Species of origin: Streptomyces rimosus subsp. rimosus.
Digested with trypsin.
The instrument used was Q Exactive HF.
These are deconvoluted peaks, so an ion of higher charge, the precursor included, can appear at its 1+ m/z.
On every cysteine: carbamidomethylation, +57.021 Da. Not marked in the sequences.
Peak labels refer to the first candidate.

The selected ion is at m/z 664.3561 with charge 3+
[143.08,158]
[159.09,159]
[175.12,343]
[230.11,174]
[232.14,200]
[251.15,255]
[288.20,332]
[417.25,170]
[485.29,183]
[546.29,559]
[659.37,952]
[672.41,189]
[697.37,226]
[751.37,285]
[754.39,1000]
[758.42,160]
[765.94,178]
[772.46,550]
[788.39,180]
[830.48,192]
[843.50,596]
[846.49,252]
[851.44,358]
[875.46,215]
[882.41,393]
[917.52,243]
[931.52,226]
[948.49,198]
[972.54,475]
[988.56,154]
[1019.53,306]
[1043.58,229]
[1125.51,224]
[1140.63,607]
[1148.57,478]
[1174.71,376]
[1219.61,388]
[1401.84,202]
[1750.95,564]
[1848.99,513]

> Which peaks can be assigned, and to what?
{"y1": 175.12, "y2": 288.20, "y3": 417.25, "y4": 546.29, "y5": 659.37, "y6": 772.46, "y7": 843.50, "y8": 972.54, "y9": 1043.58, "y10": 1140.63, "y16++": 875.46, "y17": 1848.99, "b2": 143.08, "b5": 485.29, "b7": 697.37, "b8": 754.39, "b9": 851.44, "b10": 948.49, "b11": 1019.53, "b12": 1148.57, "b13": 1219.61}

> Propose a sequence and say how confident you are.
AAVSRPDGPPAEALLEEIR, 0.99

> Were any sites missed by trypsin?
No missed cleavages.

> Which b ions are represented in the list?
b2, b5, b7, b8, b9, b10, b11, b12 and b13.